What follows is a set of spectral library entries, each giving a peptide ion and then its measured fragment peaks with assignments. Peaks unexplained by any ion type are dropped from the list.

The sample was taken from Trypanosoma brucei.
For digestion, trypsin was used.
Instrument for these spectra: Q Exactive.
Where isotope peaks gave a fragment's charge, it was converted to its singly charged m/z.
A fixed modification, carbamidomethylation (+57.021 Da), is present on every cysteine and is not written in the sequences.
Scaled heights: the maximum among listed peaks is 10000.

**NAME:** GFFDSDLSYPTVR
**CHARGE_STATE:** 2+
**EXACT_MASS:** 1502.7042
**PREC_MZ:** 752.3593
# m/z intensidade atribuição
120.0813 10000 immonium F
136.0760 638 immonium Y
158.0927 166 y1-NH3+
173.1290 148 internal LS-CO
175.1194 1543 y1+
177.1026 4297 a2+
201.1230 351 internal LS
203.0665 369 internal DS
205.0976 2098 b2+
235.1078 581 internal FD-CO
263.1032 1543 internal FD
267.1489 231 internal FF-CO
274.1877 309 y2+
295.1450 198 internal FF
318.0932 314 internal DSD
332.1248 161 internal FDS-H2O
350.1350 409 internal FDS
352.1672 470 b3+
375.2371 249 y3+
410.1740 215 internal FFD
431.1815 152 internal DSDL
454.2781 182 y4-H2O+
455.2621 1009 y4-NH3+
465.1625 859 internal FDSD
467.1912 249 b4+
472.2888 5908 y4+
536.2165 145 b5-H2O+
618.3238 192 y5-NH3+
635.3528 3201 y5+
651.2396 182 b6-H2O+
704.3710 242 y6-H2O+
722.3843 7124 y6+
835.4688 4609 y7+
950.4954 2966 y8+
1037.5278 3955 y9+
1134.5477 426 y10-H2O+
1135.5327 276 y10-NH3+
1152.5562 4709 y10+
1299.6237 1411 y11+
END
Confidence: firm

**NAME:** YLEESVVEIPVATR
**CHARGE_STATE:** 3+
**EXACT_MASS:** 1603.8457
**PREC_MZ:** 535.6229
# m/z intensidade atribuição
102.0557 672 immonium E
136.0759 1614 immonium Y
143.1180 490 internal VA-CO
158.0928 197 y1-NH3+
169.1340 979 internal PV-CO
171.1130 332 internal VA
173.0920 188 internal AT
175.1194 1078 y1+
183.1489 428 internal IP-CO
197.1291 688 internal PV
201.1234 407 internal VE-CO
211.1450 309 internal IP
215.1391 274 internal LE-CO
229.1173 456 internal VE
243.1346 247 internal LE
249.1604 492 a2+
277.1553 197 b2+
347.2036 809 y3+
406.1968 199 b3+
446.2712 962 y4+
543.3264 10000 y5+
656.4067 497 y6+
703.3351 398 b6-H2O+
721.3361 354 b6+
785.4533 831 y7+
802.3960 197 b7-H2O+
884.5206 168 y8+
END
Confidence: firm

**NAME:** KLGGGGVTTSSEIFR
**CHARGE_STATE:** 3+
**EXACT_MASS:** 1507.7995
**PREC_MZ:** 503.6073
# m/z intensidade atribuição
102.0555 2010 immonium E
120.0812 10000 immonium F
158.0924 1255 y1-NH3+
175.1196 7777 y1+
305.1615 1421 y2-NH3+
322.1860 1756 y2+
435.2722 4718 y3+
470.2733 2826 b6+
541.3464 1574 a7+
564.3154 3039 y4+
569.3419 3457 b7+
651.3453 4481 y5+
720.3658 1440 y6-H2O+
738.3787 6789 y6+
839.4249 3047 y7+
END
Confidence: firm

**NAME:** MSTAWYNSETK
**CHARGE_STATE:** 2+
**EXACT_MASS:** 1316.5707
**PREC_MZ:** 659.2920
# m/z intensidade atribuição
102.0556 1088 immonium E
104.0535 4971 immonium M
129.1027 3730 y1-H2O+
130.0867 1779 y1-NH3+
136.0761 3145 immonium Y
145.0974 1327 internal TA-CO
147.1131 2729 y1+
155.0820 869 internal TA-H2O
159.0918 3606 immonium W
173.0924 880 internal TA
191.0852 2625 a2+
201.0696 1429 b2-H2O+
219.0800 1788 b2+
248.1609 2311 y2+
302.1180 4492 b3-H2O+
320.1301 973 b3+
373.1541 1158 b4-H2O+
464.2391 2189 y4+
578.2778 4214 y5+
741.3427 10000 y6+
910.4021 1754 y7-NH3+
927.4235 9009 y7+
998.4612 4414 y8+
1081.4962 2263 y9-H2O+
1099.5095 2646 y9+
1186.5457 2820 y10+
END
Confidence: firm

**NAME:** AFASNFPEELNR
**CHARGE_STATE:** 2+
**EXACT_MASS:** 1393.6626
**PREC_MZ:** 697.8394
# m/z intensidade atribuição
120.0812 5962 immonium F
175.1191 3103 y1+
191.1178 3472 a2+
219.1130 2800 b2+
379.1986 481 y6++
420.1852 444 internal FASN
531.2876 972 y4+
660.3324 509 y5+
757.3836 10000 y6+
904.4490 1659 y7+
1018.4851 1053 y8+
1105.5273 2294 y9+
1176.5573 740 y10+
END
Confidence: firm